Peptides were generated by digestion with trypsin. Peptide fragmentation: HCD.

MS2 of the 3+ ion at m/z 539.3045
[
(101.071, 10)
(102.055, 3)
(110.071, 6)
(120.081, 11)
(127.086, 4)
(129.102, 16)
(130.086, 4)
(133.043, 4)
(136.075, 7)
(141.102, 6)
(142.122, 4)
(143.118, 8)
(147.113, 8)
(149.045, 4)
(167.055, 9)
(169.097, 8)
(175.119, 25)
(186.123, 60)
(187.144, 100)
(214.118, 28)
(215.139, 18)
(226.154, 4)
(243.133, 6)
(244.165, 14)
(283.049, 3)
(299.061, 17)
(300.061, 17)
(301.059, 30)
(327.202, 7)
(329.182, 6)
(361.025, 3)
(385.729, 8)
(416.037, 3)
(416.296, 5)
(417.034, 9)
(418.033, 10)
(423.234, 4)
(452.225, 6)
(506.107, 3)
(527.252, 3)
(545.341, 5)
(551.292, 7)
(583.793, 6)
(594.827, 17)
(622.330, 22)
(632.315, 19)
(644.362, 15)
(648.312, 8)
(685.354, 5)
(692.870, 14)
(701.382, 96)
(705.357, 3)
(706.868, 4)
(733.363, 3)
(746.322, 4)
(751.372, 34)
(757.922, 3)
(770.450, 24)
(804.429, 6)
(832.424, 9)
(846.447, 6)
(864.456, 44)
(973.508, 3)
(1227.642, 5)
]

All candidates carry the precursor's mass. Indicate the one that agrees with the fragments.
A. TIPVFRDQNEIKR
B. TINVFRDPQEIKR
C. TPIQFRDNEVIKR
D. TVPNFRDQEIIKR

Option B. b and y ions matched: 6 for A, 12 for B, 3 for C and 3 for D.

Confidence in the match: 0.99
Interpreted peaks: 187.14 a2; 701.38 y11++; 186.12 internal NV-CO; 214.12 internal NV; 175.12 y1; 770.45 y6; 215.14 b2; 594.83 y9++; 644.36 y10++; 692.87 y11-NH3++; 120.08 F immonium; 101.07 Q immonium; 385.73 y6++; 327.20 internal INV; 329.18 b3; 243.13 internal EI; 846.45 b7; 545.34 y4; 416.30 y3; 757.92 y12++; 102.06 E immonium